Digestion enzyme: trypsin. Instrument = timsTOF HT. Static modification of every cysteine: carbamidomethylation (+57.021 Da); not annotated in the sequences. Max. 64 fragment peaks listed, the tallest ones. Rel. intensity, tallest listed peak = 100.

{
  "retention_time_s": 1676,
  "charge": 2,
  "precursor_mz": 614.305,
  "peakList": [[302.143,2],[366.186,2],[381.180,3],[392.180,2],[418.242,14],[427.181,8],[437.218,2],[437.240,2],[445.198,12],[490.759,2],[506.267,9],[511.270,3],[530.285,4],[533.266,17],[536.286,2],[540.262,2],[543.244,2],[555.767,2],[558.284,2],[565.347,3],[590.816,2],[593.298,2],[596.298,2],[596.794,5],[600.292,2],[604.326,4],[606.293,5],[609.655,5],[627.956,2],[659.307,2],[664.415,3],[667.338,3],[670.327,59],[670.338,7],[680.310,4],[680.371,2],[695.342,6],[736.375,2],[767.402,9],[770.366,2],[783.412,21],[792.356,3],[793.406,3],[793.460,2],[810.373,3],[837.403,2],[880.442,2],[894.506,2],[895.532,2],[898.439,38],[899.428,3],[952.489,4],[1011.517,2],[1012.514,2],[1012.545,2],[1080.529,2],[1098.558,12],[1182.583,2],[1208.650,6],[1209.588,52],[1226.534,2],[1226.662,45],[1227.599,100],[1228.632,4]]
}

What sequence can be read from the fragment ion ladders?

The 2+ precursor ion, m/z 614.305, has neutral mass 1226.595 Da.

y ladder, read from the C-terminal end, beginning with water plus a proton (19.018):
y? 418.242: +399.224 = a stretch that the mass alone does not identify
y? 533.266: +115.024 = D
y? 670.327: +137.061 = H
y? 783.412: +113.085 = L/I
y? 898.439: +115.027 = D
y? 1011.517: +113.078 = L/I
y? 1098.558: +87.041 = S
Remainder from the last y ion to MH+: 129.04 = E

b-ion series, N-terminus onward, starting at 1.007 (a proton):
b? 445.198: +444.191 = a stretch that the mass alone does not identify
b? 558.284: +113.086 = L/I
b? 695.342: +137.058 = H
b? 810.373: +115.031 = D
The last b ion falls 399.22 short of MH+ minus water, which corresponds to a stretch that the mass alone does not identify

Sequence with mass gaps: ESLDLHD[399.224]. Read L as L or I.

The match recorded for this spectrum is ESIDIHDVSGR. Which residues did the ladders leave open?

VSGR accounts for the 399.224 gap (calc. 399.223).
Its calculated mass is 1226.589 Da, and the precursor gives 1226.595.

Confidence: 99%
Ion assignments: 1227.60 = precursor, 670.33 = y6, 898.44 = y8, 783.41 = y7, 533.27 = y5, 418.24 = y4, 1098.56 = y10, 445.20 = b4, 506.27 = y9++, 427.18 = b4-H2O, 695.34 = b6, 530.29 = a5, 810.37 = b7, 792.36 = b7-H2O, 1012.51 = y9 iso1, 302.14 = y3-NH3, 880.44 = y8-H2O, 1011.52 = y9, 1080.53 = y10-H2O, 558.28 = b5, 540.26 = b5-H2O